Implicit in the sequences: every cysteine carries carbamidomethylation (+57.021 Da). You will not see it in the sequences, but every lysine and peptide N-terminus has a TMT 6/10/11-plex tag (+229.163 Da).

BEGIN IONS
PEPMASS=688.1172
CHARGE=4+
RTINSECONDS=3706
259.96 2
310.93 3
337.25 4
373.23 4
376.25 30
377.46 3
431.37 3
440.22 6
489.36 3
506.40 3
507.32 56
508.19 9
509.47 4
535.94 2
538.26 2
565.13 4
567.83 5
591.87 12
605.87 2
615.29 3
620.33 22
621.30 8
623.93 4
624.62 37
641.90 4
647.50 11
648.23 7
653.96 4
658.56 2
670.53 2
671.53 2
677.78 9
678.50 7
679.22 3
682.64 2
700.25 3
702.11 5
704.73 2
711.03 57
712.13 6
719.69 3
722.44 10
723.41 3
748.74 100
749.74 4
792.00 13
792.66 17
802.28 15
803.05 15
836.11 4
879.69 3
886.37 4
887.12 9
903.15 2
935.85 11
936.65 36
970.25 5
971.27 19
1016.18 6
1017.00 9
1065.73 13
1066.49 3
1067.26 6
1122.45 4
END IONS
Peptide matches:
1. NPMPAPVEHQICPAVCVLMK (0.99)
Modifications: only the fixed ones
Elemental formula: C115[13C]8H203N29[15N]2O31S4
Mass error: +1.6 ppm
Bond coverage: 8 of 19
Protein match: Adenomatous polyposis coli protein (APC, P25054)
Residues: 436-455
What each peak is: 376.25 is y1 | 489.36 is y2-18 | 507.32 is y2 | 508.19 is y2 M+1 | 620.33 is y3 | 621.30 is y3 M+1 | 653.96 is y9(2+) | 722.44 is b11(2+) or b5-18 | 802.28 is b12(2+) | 879.69 is y5 | 886.37 is b14(2+) | 935.85 is b15(2+) | 1016.18 is b16(2+) | 1065.73 is b17(2+) or b8

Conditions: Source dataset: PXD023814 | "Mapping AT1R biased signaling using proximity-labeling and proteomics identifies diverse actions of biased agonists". Organism: Homo sapiens. The sample: material: cells (streptavidin-enriched proximity-labeled proteins); genotype: doxycycline-inducible AT1R-APEX overexpression; extract: biotin-streptavidin enrichment; method: TMT multiplexed labeling, Orbitrap. Enzyme used for proteolysis: trypsin. Spectra were acquired by CID fragmentation. The fragment scans are low resolution (about ±0.5 m/z).